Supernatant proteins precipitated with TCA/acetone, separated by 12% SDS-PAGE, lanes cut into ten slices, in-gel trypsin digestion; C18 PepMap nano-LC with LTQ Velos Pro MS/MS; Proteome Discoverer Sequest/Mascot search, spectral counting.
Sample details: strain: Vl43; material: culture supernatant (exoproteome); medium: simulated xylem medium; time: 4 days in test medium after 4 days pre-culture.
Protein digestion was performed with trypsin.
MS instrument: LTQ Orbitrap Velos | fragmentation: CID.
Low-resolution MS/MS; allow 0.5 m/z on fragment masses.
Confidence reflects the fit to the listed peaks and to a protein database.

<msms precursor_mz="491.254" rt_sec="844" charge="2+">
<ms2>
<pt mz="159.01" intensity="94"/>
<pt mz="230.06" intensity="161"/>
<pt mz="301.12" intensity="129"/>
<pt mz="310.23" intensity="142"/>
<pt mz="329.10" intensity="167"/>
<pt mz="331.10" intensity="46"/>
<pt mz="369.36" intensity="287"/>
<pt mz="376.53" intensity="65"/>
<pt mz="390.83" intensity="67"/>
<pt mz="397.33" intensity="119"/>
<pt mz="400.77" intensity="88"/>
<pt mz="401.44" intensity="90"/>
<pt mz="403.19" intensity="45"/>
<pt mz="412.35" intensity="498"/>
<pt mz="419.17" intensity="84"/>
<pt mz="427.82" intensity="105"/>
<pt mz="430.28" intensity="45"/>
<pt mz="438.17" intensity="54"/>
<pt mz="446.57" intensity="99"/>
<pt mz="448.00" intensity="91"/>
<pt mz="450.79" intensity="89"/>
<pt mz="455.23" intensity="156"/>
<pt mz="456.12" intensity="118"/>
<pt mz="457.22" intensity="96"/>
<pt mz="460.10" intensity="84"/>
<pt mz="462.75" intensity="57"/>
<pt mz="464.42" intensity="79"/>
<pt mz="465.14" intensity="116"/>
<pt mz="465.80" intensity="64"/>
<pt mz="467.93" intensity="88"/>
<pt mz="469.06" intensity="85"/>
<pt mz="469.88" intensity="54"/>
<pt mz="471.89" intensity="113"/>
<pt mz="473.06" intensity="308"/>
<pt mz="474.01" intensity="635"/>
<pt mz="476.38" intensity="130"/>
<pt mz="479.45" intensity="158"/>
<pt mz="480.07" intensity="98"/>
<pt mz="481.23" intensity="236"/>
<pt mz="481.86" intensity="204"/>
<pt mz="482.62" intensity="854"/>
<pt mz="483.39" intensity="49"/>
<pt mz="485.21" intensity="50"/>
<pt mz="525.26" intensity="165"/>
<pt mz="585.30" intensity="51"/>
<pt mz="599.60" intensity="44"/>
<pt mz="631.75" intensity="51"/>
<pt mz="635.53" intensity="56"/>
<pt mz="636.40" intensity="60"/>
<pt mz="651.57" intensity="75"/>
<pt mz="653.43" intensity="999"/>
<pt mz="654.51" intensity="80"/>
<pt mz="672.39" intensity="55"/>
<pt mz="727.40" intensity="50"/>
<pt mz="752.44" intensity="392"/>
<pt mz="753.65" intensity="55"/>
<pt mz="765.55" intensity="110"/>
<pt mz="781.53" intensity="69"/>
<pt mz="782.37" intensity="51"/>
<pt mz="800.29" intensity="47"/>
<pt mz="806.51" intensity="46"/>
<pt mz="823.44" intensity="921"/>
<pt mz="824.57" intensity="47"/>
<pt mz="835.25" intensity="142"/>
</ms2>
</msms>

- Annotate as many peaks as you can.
  310.23 [y2]; 397.33 [y3]; 525.26 [y4]; 653.43 [y5]; 752.44 [y6]; 823.44 [y7]; 412.35 [y7^2]; 448.00 [y8^2]; 159.01 [b2]; 230.06 [b3]; 329.10 [b4]; 585.30 [b6]; 672.39 [b7]; 835.25 [b8]; 636.40 [y5-17]; 806.51 [y7-17]; 482.62 [prec-18^2]; 654.51 [y5 iso1]; 824.57 [y7 iso1]

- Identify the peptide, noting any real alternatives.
  SAAVQQSYK, probability 99%